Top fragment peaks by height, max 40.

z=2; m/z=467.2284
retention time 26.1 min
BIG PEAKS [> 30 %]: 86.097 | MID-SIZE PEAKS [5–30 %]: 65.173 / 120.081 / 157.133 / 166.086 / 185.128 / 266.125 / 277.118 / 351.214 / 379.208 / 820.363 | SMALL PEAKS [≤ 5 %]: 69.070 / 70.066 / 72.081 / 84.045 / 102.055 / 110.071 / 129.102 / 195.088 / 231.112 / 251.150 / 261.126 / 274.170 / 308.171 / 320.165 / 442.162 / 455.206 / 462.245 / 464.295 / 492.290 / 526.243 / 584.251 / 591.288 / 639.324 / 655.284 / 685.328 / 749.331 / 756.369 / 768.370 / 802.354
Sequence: IAGHIM(+15.99)EF
Estimated confidence: confident
Alternative assignments: none in contention
Mods: oxidation on M6
Formula: C42H64N10O12S
Share of listed intensity explained: 86%
Bonds covered: 6 of 7
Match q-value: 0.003
Protein's organism: Homo sapiens
Measured neutral mass: 932.442 Da
Residues the ladder does not order: G3-H4
Interpreted peaks: E-H2O immonium = 84.045 | L/I immonium = 86.097 | E immonium = 102.055 | H immonium = 110.071 | F immonium = 120.081 | a2+ = 157.133 | y1+ = 166.086 | b2+ = 185.128 | internal GH = 195.088 | internal HI = 251.150 | internal IM(+15.99) = 261.126 | internal AGH = 266.125 | y2-H2O+ = 277.118 | internal GHI = 308.171 | b6++ = 320.165 | a4+ = 351.214 | b4+ = 379.208 | y3+ = 442.162 | internal GHIM(+15.99) = 455.206 | a5+ = 464.295 | b5+ = 492.290 | b6+ = 639.324 | y6-CH4SO+ = 685.328 | y6+ = 749.331 | y7-CH4SO+ = 756.369 | b7+ = 768.370 | y7-H2O+ = 802.354 | y7+ = 820.363

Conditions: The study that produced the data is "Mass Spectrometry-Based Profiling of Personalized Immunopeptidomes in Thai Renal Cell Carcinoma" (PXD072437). The sample material stems from Homo sapiens. Experimental condition: material: kidney tumour tissue; clinical group: renal cell carcinoma; extract: HLA class I immunopeptides (W6/32 immunoprecipitation); fraction: 4. Digestion protocol: none (no protease). Acquisition instrument: Q Exactive HF.